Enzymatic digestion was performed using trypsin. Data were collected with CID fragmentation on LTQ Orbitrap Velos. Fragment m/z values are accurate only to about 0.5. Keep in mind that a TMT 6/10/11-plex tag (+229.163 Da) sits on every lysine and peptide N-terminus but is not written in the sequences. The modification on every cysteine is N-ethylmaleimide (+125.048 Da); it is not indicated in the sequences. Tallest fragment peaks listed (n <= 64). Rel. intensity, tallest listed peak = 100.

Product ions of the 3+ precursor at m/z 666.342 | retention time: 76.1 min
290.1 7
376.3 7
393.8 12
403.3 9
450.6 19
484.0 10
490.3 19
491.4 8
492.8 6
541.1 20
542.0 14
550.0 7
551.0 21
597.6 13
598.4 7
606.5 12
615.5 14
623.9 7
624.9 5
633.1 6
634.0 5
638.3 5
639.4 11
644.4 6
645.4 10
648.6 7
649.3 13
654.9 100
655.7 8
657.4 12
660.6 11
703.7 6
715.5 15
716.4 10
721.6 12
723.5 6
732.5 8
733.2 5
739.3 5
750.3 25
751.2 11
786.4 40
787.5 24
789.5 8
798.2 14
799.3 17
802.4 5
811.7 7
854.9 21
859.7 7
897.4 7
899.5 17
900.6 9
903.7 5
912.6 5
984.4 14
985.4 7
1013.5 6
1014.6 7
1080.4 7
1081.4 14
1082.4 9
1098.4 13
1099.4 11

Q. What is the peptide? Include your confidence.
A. FIPGAALNSM(ox)TDMLDR (high, 99%)

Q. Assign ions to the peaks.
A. 786.4 (b6) | 750.3 (y6) | 787.5 (b6 isotope) | 854.9 (b14++) | 551.0 (b9++) | 490.3 (b2) | 899.5 (b7) | 715.5 (b5) | 1081.4 (y9-NH3) | 798.2 (b13++) | 984.4 (y8) | 615.5 (b10-H2O++) | 649.3 (y5) | 1098.4 (y9) | 606.5 (y10++) | 660.6 (precursor-H2O+++) | 751.2 (y6 isotope) | 1099.4 (y9 isotope) | 1082.4 (y9-NH3 isotope) | 900.6 (b7 isotope) | 403.3 (y3) | 732.5 (b12++) | 491.4 (b2 isotope) | 985.4 (y8 isotope) | 1080.4 (y9-H2O) | 550.0 (y9++) | 290.1 (y2) | 897.4 (y7) | 1013.5 (b8) | 723.5 (b12-H2O++) | 492.8 (y8++) | 644.4 (b4) | 733.2 (y6-NH3)

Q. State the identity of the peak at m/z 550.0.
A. The peak at m/z 550.0 is y9++: the last 9 residues (NSMTDMLDR), charge 2+.

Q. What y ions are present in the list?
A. y2, y3, y5, y6, y7, y8, y9 and y10.

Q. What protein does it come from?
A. Isoleucine--tRNA ligase, mitochondrial (Iars2, Q8BIJ6), residues 501 to 516.

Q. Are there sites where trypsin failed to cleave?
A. None present.